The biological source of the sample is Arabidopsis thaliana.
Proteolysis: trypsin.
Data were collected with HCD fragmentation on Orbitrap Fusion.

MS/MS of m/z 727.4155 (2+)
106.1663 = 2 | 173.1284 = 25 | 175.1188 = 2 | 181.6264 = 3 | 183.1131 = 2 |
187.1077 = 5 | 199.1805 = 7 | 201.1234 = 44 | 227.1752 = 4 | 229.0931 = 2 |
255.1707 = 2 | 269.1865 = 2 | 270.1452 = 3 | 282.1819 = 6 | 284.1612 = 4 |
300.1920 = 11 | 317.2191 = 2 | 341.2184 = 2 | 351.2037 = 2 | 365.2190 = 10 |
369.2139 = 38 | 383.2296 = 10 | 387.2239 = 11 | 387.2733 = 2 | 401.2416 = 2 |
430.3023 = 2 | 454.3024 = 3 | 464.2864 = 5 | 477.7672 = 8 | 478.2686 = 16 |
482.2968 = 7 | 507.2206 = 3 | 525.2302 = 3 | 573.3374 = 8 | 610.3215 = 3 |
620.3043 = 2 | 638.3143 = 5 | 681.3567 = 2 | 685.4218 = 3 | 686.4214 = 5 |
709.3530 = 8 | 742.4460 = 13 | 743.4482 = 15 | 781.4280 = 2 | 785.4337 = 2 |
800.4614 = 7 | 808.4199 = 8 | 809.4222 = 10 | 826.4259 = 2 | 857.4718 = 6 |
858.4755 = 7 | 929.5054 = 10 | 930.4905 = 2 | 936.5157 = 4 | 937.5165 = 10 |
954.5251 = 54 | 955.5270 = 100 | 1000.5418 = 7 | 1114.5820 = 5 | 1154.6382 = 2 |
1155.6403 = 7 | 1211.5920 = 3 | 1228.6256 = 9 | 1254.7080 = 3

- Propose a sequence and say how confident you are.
    TVVSIPN[Deamidated]GPSALAVK, 99%

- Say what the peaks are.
  a2 at 173.13 | b2-H2O at 183.11 | internal VS at 187.11 | b2 at 201.12 | b3-H2O at 282.18 | b3 at 300.19 | y3 at 317.22 | b4-H2O at 369.21 | b4 at 387.22 | y4 at 430.30 | y10(2+) at 477.77 | b5-H2O at 482.30 | internal PN[Deamidated]GPSA at 525.23 | y7 at 685.42 | y8 at 742.45 | y9 at 857.47 | y10-H2O at 936.52 | y10 at 954.53 | y12 at 1154.64

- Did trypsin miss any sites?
  None present.

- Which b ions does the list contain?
  b2, b3 and b4.